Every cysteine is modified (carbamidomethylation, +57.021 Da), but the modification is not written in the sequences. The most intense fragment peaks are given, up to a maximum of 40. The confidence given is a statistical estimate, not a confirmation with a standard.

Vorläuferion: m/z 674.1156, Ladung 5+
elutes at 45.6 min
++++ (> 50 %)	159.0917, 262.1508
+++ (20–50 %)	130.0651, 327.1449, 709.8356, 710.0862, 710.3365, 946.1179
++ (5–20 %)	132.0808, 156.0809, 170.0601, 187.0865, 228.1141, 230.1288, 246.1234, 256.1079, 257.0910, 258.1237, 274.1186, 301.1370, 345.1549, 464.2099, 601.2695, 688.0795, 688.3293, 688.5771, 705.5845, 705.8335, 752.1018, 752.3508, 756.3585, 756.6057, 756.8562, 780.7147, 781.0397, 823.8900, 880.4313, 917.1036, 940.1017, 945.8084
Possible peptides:
1) WSAWSGSAGHHSDQLLSFRPVLCAN[+0.9840]HSDSR (very likely, 85%)
Mass error: +0.9 ppm
Protein's organism: Bos taurus
Observed mass: 3365.542 Da
Ions assigned:
| m/z | ion |
|---|---|
| 262.1508 | y(2) |
| 464.2099 | y(4) |
| 601.2695 | y(5) |
| 301.1370 | y(5)^2+ |
| 823.8900 | y(14)^2+ |
| 880.4313 | y(15)^2+ |
| 780.7147 | y(20)^3+ |
| 917.1036 | y(25)^3+ |
| 946.1179 | y(26)^3+ |
| 274.1186 | b(2) |
| 345.1549 | b(3) |
| 256.1079 | b(2)-H2O |
| 327.1449 | b(3)-H2O |
| 246.1234 | a(2) |
| 230.1288 | internal-AW-CO |
| 258.1237 | internal-AW |
| 159.0917 | imm. W |

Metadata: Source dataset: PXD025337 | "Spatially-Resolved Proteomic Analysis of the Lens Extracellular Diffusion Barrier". The analysed material came from Bos taurus. Recorded for this sample: material: lens cortex (laser capture microdissected). Proteins were subjected to digestion with trypsin. The instrument was Q Exactive Plus, and the fragmentation method was HCD.